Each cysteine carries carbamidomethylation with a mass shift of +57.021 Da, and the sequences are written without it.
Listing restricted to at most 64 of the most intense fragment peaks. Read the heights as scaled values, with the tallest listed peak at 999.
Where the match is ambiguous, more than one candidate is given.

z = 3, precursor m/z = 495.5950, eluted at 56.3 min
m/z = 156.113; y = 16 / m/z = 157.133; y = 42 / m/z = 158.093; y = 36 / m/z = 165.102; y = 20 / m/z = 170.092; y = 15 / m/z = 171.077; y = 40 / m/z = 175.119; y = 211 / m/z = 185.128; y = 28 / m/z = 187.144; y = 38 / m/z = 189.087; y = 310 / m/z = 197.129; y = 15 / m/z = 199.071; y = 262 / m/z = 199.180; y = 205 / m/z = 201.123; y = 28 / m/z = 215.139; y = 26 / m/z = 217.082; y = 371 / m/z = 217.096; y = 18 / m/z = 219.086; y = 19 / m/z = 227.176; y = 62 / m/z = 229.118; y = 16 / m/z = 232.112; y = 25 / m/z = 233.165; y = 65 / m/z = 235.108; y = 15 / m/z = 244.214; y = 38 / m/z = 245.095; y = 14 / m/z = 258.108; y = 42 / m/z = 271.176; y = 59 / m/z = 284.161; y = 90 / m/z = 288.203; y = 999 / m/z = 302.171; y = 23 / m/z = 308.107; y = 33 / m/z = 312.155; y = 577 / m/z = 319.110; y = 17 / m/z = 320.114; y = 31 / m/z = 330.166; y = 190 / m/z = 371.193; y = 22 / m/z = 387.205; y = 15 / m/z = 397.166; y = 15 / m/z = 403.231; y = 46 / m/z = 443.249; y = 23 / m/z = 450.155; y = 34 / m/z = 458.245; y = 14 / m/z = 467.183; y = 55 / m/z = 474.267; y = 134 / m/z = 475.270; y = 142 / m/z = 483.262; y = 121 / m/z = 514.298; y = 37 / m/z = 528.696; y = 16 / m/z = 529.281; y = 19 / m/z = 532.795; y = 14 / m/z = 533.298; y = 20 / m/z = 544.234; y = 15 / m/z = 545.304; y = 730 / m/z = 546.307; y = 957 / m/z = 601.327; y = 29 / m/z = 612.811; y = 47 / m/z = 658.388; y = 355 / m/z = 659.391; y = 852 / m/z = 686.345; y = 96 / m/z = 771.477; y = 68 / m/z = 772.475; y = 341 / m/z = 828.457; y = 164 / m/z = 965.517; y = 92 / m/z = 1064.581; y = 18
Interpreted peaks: y1+ = 175.119; y2+ = 288.203; y4+ = 514.298; y5+ = 601.327; y8+ = 828.457; y9+ = 965.517; y9++ = 483.262; y10+ = 1064.581; y10++ = 532.795; y11++ = 612.811; y12++ = 686.345; y1-NH3+ = 158.093; y2-NH3+ = 271.176; a2+ = 233.165; internal CVH = 397.166; internal FCVH = 544.234
Peptide call: IFCVHGGLSPEIR (0.99)
Elemental formula: C66H105N19O18S | Calculated monoisotopic mass: 1483.7606 Da | Mass error: +1.7 ppm | Bonds covered: 9 of 12 | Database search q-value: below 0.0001 | Precursor neutral mass: 1483.763 Da
Probably co-isolated: DTLIAADLR/2 at m/z 494.28, with b2+ = 217.082; b3+ = 330.166; y3+ = 403.231; b4+ = 443.249; y4+ = 474.267; y5+ = 545.304; y6+ = 658.388; y7+ = 771.477

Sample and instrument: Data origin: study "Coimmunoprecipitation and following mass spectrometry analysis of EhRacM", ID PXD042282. Sample organism: Entamoeba histolytica HM-1:IMSS. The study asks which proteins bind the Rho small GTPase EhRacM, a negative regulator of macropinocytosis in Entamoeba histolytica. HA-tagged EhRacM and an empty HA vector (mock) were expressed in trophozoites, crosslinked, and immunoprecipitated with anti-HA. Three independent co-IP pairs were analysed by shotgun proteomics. Recorded for this sample: strain: HM-1:IMSS; material: trophozoites; genotype: HA-EhRacM overexpression; treatment: DSP crosslinking; medium: BIS medium; extract: anti-HA co-immunoprecipitation eluate. Protease: trypsin. Recorded on Orbitrap Fusion Lumos.